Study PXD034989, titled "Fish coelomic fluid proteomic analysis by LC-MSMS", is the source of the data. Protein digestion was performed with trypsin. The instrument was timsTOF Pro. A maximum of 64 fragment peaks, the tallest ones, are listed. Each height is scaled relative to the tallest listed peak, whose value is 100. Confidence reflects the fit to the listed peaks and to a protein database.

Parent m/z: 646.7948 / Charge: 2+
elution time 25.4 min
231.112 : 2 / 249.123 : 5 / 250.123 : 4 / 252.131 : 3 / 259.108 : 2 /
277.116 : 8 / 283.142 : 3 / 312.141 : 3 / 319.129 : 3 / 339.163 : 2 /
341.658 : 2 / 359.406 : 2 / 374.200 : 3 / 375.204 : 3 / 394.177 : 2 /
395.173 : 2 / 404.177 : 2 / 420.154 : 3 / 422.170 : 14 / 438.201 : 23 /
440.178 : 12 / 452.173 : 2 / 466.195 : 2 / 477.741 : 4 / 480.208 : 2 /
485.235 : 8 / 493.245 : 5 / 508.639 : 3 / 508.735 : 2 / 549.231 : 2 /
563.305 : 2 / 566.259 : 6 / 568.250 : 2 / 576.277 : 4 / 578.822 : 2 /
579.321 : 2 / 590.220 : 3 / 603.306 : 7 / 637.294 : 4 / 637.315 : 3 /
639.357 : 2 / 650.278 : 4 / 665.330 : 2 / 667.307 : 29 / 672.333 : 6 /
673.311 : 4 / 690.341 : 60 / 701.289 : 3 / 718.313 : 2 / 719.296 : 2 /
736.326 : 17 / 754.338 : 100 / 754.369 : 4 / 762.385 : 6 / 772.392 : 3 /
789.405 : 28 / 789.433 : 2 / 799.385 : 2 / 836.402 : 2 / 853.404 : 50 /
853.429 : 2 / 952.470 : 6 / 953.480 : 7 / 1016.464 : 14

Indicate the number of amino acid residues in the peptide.
The peptide is 11 residues long.

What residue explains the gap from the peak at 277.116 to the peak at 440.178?
Difference 163.062, in line with tyrosine (Y) (residue mass 163.063).

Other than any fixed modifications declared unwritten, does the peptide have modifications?
Yes. To be listed: oxidation on M9.

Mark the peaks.
754.338 y7; 690.341 y7-CH4SO; 853.404 y8; 667.307 y6; 789.405 y8-CH4SO; 438.201 y4; 736.326 y7-H2O; 422.170 b3-H2O; 1016.464 y9; 440.178 b3; 277.116 b2; 953.480 y9-CH4SO 13C; 603.306 y6-CH4SO; 566.259 y5; 952.470 y9-CH4SO; 249.123 a2; 650.278 y6-NH3; 374.200 y4-CH4SO; 420.154 internal QSM(ox)G; 404.177 internal STQS; 508.735 y9 2+; 549.231 y5-NH3; 259.108 b2-H2O

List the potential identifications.
EFYVSTQSM(ox)GK
Reliability: firm

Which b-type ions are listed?
b2 and b3.

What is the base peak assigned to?
m/z 754.338 corresponds to y7, i.e. the last 7 residues (STQSMGK), charge 1+.

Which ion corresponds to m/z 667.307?
m/z 667.307, ion y6, the last 6 residues (TQSMGK), charge 1+.